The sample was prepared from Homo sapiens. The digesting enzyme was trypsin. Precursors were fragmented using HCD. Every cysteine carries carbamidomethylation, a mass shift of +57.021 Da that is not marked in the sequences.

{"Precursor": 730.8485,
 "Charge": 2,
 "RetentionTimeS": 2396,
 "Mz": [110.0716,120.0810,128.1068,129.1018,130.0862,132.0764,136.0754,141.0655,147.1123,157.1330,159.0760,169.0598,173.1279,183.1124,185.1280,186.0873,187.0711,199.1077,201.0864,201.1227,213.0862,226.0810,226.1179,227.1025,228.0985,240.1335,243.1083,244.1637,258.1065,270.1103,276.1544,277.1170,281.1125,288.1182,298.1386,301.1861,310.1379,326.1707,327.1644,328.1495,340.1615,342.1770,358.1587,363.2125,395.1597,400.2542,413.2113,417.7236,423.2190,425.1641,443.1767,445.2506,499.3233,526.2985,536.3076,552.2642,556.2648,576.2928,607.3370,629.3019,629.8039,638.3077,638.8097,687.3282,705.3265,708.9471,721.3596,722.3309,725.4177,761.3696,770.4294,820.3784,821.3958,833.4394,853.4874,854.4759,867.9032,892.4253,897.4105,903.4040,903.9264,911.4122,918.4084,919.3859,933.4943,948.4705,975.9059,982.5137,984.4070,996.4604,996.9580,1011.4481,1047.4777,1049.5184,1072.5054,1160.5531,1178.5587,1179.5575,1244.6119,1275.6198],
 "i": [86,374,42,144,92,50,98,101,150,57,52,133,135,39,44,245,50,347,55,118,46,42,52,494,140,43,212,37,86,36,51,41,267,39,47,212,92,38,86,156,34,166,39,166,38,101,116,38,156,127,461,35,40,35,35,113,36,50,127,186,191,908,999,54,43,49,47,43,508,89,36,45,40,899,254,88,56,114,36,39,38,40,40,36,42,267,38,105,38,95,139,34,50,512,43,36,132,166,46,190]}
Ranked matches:
- ANPETDPEALFQ[Deamidated]K | very high
Molecular formula: C64H97N15O24 | Intensity explained: 51% | Bonds covered: 10 of 12 | Taxon: Homo sapiens | Order not shown by the fragments: A1-N2, P7-E8
Ion assignments: 147.11 y1; 276.15 y2; 423.22 y3; 536.31 y4; 607.34 y5; 833.44 y7; 948.47 y8; 1049.52 y9; 1178.56 y10; 1275.62 y11; 638.31 y11(2+); 186.09 b2; 129.10 y1-H2O; 130.09 y1-NH3; 1160.55 y10-H2O; 629.30 y11-H2O(2+); 629.80 y11-NH3(2+); 169.06 b2-NH3; 395.16 b4-NH3; 722.33 p-NH3(2+); 298.14 internal PEA; 310.14 internal PET-H2O; 328.15 internal PET; 443.18 internal PETD; 120.08 immonium F; 638.81 y11(2+) iso1; 1179.56 y10 iso1